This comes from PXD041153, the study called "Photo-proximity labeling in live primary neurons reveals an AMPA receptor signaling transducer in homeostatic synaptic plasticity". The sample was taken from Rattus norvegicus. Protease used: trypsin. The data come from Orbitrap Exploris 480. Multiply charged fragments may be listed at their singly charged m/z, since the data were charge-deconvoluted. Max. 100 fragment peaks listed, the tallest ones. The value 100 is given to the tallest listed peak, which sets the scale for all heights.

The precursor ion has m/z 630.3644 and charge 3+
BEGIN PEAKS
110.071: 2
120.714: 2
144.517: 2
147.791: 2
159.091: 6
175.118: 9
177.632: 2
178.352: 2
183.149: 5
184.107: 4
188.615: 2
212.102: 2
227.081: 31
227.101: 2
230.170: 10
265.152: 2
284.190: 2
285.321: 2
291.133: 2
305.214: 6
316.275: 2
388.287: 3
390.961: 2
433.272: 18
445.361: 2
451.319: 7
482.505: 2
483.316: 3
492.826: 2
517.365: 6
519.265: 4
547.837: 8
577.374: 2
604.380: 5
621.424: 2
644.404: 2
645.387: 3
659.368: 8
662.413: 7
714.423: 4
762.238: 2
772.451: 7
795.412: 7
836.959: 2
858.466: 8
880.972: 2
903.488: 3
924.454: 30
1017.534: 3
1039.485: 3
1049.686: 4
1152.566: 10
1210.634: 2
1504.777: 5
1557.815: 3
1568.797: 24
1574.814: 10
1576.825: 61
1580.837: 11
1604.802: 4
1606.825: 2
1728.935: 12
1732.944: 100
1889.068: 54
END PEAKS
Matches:
#1 (tmtpro)-K(tmtpro)LDELYGTWR: 0.99
Theoretical neutral mass: 1888.0704 Da
Error: +0.5 ppm
Bond coverage: 8 of 9
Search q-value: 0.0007
Observed mass: 1888.071 Da
Order taken from the database: T8-W9
Peak labels: 175.118 = y1; 519.265 = y4; 795.412 = y6; 924.454 = y7; 1039.485 = y8; 1152.566 = y9; 483.316 = b3(2+); 547.837 = b4(2+); 604.380 = b5(2+); 714.423 = b7(2+); 1889.068 = precursor; 159.091 = W immonium; 305.214 = cleaved tag